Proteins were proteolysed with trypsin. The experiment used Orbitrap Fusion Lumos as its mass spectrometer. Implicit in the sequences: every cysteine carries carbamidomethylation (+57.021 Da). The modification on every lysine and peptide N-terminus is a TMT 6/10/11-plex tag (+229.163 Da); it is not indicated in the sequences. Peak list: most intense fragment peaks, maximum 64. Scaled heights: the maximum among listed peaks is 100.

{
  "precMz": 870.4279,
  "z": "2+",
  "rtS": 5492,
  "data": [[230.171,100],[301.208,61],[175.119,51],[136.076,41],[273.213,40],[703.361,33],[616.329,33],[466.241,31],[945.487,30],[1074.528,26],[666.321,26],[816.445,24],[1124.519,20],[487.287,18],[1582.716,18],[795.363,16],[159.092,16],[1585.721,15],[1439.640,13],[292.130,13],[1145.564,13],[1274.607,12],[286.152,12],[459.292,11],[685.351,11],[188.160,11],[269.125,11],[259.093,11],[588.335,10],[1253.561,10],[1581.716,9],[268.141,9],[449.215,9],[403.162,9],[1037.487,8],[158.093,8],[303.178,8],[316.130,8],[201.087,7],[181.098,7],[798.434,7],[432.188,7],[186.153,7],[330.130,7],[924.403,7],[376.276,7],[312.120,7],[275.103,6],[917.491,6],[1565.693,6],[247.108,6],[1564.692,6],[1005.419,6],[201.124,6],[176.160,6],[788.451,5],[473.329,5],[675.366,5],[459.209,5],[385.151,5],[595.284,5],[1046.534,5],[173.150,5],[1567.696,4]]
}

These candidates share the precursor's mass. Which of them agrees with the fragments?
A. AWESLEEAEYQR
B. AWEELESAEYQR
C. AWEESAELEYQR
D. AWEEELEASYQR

Answer A: AWESLEEAEYQR.

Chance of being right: 0.99
What each peak is:
* 175.119 = y1
* 303.178 = y2
* 466.241 = y3
* 595.284 = y4
* 666.321 = y5
* 795.363 = y6
* 924.403 = y7
* 1037.487 = y8
* 1124.519 = y9
* 1253.561 = y10
* 1439.640 = y11
* 301.208 = b1
* 487.287 = b2
* 616.329 = b3
* 703.361 = b4
* 816.445 = b5
* 945.487 = b6
* 1074.528 = b7
* 1145.564 = b8
* 1274.607 = b9
* 158.093 = y1-NH3
* 286.152 = y2-NH3
* 449.215 = y3-NH3
* 685.351 = b4-H2O
* 798.434 = b5-H2O
* 273.213 = a1
* 459.292 = a2
* 588.335 = a3
* 675.366 = a4
* 788.451 = a5
* 917.491 = a6
* 1046.534 = a7
* 201.087 = internal EA
* 201.124 = internal SL
* 259.093 = internal EE
* 292.130 = internal YQ
* 312.120 = internal EEA-H2O
* 316.130 = internal WE
* 330.130 = internal EEA
* 385.151 = internal WES-H2O
* 403.162 = internal WES
* 459.209 = internal ESLE
* 136.076 = Y immonium
* 159.092 = W immonium
* 230.171 = tag ion